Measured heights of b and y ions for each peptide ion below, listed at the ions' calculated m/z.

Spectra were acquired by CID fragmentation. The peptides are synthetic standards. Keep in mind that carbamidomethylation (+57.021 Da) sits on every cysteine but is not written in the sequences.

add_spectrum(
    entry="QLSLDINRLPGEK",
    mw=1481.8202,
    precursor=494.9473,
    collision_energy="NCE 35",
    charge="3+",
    mass_to_charge=[1053.61, 699.41, 677.89, 668.86, 621.35, 604.34, 577.83, 557.29, 543.31, 521.29, 470.76, 463.77, 430.23, 407.23, 350.21, 333.18, 276.16, 272.16, 242.15, 215.62, 167.09, 147.11],
    RelativeIntensity=[4, 13, 25, 24, 1000, 51, 303, 29, 47, 872, 32, 787, 445, 308, 29, 45, 21, 2, 68, 45, 5, 1],
    ion=["b9", "y6", "y12^2", "b12^2", "y11^2", "b11^2", "y10^2", "b5", "y5", "y9^2", "b8^2", "y8^2", "y4", "y7^2", "y6^2", "y3", "y2", "y5^2", "b2", "y4^2", "y3^2", "y1"]
)

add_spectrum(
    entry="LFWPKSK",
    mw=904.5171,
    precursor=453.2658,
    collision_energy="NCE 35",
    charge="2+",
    mass_to_charge=[792.44, 759.42, 672.39, 645.37, 544.29, 459.29, 447.24, 396.72, 362.24, 323.19, 261.16, 234.14, 230.15, 147.11],
    RelativeIntensity=[68, 14, 5, 1000, 6, 243, 34, 82, 28, 122, 279, 95, 1, 6],
    ion=["y6", "b6", "b5", "y5", "b4", "y4", "b3", "y6^2", "y3", "y5^2", "b2", "y2", "y4^2", "y1"]
)

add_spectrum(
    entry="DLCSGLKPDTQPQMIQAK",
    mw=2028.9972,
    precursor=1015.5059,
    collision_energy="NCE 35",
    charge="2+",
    mass_to_charge=[1883.90, 1812.86, 1684.80, 1641.86, 1571.72, 1554.83, 1497.81, 1440.68, 1384.73, 1312.62, 1256.63, 1215.57, 1159.58, 1087.51, 1044.55, 986.46, 957.99, 943.50, 942.45, 906.93, 901.45, 871.43, 842.91, 821.44, 815.44, 786.36, 777.92, 774.38, 749.41, 720.84, 718.39, 692.87, 656.81, 646.29, 608.29, 590.33, 580.29, 544.26, 533.20, 522.78, 476.18, 459.29, 389.15, 346.21],
    RelativeIntensity=[10, 32, 100, 21, 47, 25, 16, 40, 138, 8, 1000, 204, 28, 23, 238, 187, 287, 33, 60, 18, 47, 21, 15, 37, 300, 42, 34, 24, 12, 22, 7, 48, 4, 180, 4, 35, 5, 9, 48, 1, 6, 36, 20, 23],
    ion=["b17", "b16", "b15", "y15", "b14", "y14", "y13", "b13", "y12", "b12", "y11", "b11", "y10", "b10", "y9", "b9", "y17^2", "y8", "b17^2", "b16^2", "y16^2", "b8", "b15^2", "y15^2", "y7", "b14^2", "y14^2", "b7", "y13^2", "b13^2", "y6", "y12^2", "b12^2", "b6", "b11^2", "y5", "y10^2", "b10^2", "b5", "y9^2", "b4", "y4", "b3", "y3"]
)

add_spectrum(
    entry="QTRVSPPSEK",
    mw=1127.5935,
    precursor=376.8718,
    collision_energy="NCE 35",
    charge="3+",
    mass_to_charge=[743.39, 644.33, 572.32, 557.29, 500.77, 491.75, 485.28, 460.24, 450.25, 427.23, 386.21, 383.71, 363.19, 335.19, 322.67, 286.66, 279.15, 276.16, 243.15, 230.62, 147.11, 138.58],
    RelativeIntensity=[1, 28, 95, 732, 160, 110, 32, 752, 122, 8, 15, 10, 76, 50, 125, 122, 1000, 8, 9, 20, 54, 1],
    ion=["y7", "y6", "b5", "y5", "y9^2", "b9^2", "b4", "y4", "y8^2", "b8^2", "b3", "b7^2", "y3", "b6^2", "y6^2", "b5^2", "y5^2", "y2", "b4^2", "y4^2", "y1", "y2^2"]
)

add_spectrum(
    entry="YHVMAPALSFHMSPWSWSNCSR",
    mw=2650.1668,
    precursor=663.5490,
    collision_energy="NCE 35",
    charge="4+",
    mass_to_charge=[1254.61, 1239.03, 1195.52, 1179.50, 1126.50, 1117.55, 1115.50, 1082.45, 1060.98, 1058.48, 1025.46, 1014.97, 976.93, 941.41, 921.93, 896.37, 884.87, 883.45, 878.41, 841.35, 826.36, 809.34, 797.35, 785.37, 784.36, 770.37, 767.82, 751.33, 736.84, 705.99, 699.33, 699.29, 693.33, 683.97, 627.94, 627.81, 623.26, 602.28, 590.25, 590.25, 585.94, 561.24, 559.28, 541.73, 536.22, 531.24, 512.22, 491.57, 462.55, 448.69, 442.23, 422.18, 405.17, 400.20, 350.17, 312.13, 301.13, 262.15],
    RelativeIntensity=[2, 9, 3, 15, 30, 16, 16, 30, 16, 38, 25, 131, 25, 88, 979, 149, 65, 12, 1000, 94, 152, 273, 222, 138, 100, 68, 40, 72, 846, 372, 36, 36, 39, 43, 176, 176, 852, 95, 153, 153, 97, 51, 16, 42, 561, 35, 88, 25, 50, 132, 47, 128, 302, 68, 29, 94, 73, 71],
    ion=["b11", "b21^2", "b20^2", "y9", "y19^2", "b10", "b19^2", "y8", "y18^2", "b18^2", "y17^2", "b17^2", "y16^2", "y15^2", "b16^2", "y7", "y14^2", "b8", "b15^2", "y13^2", "b21^3", "y6", "b20^3", "b14^2", "y20^3", "b7", "y12^2", "y19^3", "b13^2", "b18^3", "b6", "y11^2", "b12^2", "y17^3", "y15^3", "b11^2", "y5", "b5", "y9^2", "y14^3", "b15^3", "y13^3", "b10^2", "y8^2", "y4", "b4", "y12^3", "b13^3", "b12^3", "y7^2", "b8^2", "y3", "y6^2", "b3", "b6^2", "y5^2", "b2", "y2"]
)

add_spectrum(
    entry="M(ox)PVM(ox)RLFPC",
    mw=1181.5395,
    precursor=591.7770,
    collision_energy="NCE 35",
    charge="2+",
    mass_to_charge=[1035.51, 1004.51, 938.46, 907.45, 839.39, 760.38, 692.35, 647.30, 536.25, 518.26, 502.76, 491.20, 469.73, 454.23, 423.17, 420.20, 344.16, 276.10, 245.10, 179.05],
    RelativeIntensity=[21, 10, 43, 910, 78, 99, 18, 13, 5, 43, 112, 23, 23, 29, 175, 4, 42, 1000, 35, 68],
    ion=["y8", "b8", "y7", "b7", "y6", "b6", "y5", "b5", "y4", "y8^2", "b8^2", "b4", "y7^2", "b7^2", "y3", "y6^2", "b3", "y2", "b2", "y1"]
)

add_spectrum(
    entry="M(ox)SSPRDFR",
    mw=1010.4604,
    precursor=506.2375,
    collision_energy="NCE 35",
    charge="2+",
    mass_to_charge=[864.43, 837.36, 777.40, 690.37, 690.29, 593.32, 575.26, 437.21, 432.72, 419.18, 419.16, 389.20, 345.69, 345.65, 322.19, 322.11, 297.16, 288.13, 235.07, 175.12],
    RelativeIntensity=[1, 7, 1, 900, 900, 8, 3, 11, 3, 5, 5, 5, 4, 4, 1000, 1000, 1, 4, 5, 19],
    ion=["y7", "b7", "y6", "y5", "b6", "y4", "b5", "y3", "y7^2", "b7^2", "b4", "y6^2", "y5^2", "b6^2", "y2", "b3", "y4^2", "b5^2", "b2", "y1"]
)

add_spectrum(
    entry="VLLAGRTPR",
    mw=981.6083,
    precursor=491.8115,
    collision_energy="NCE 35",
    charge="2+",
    mass_to_charge=[883.55, 808.50, 770.46, 711.45, 657.38, 610.40, 586.34, 529.32, 454.30, 442.28, 397.28, 385.74, 373.22, 356.23, 329.19, 326.24, 305.71, 293.67, 272.17, 265.16, 213.16, 175.12],
    RelativeIntensity=[26, 206, 367, 341, 455, 481, 344, 75, 69, 694, 112, 901, 405, 87, 284, 439, 13, 118, 431, 54, 1000, 374],
    ion=["y8", "b8", "y7", "b7", "y6", "b6", "y5", "y4", "b5", "y8^2", "b4", "y7^2", "y3", "b7^2", "y6^2", "b3", "b6^2", "y5^2", "y2", "y4^2", "b2", "y1"]
)

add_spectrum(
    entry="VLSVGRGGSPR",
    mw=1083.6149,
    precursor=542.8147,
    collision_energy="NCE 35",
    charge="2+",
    mass_to_charge=[985.55, 910.51, 872.47, 813.46, 785.44, 726.43, 686.37, 669.40, 629.35, 612.38, 493.28, 473.25, 456.28, 436.74, 416.23, 399.26, 393.22, 363.72, 359.20, 343.69, 335.21, 315.18, 306.70, 300.19, 272.17, 237.13, 213.16, 175.12],
    RelativeIntensity=[5, 172, 112, 451, 108, 119, 98, 1000, 11, 357, 196, 620, 59, 328, 133, 18, 146, 14, 51, 52, 16, 32, 10, 182, 160, 7, 262, 141],
    ion=["y10", "b10", "y9", "b9", "y8", "b8", "y7", "b7", "y6", "b6", "y10^2", "y5", "b5", "y9^2", "y4", "b4", "y8^2", "b8^2", "y3", "y7^2", "b7^2", "y6^2", "b6^2", "b3", "y2", "y5^2", "b2", "y1"]
)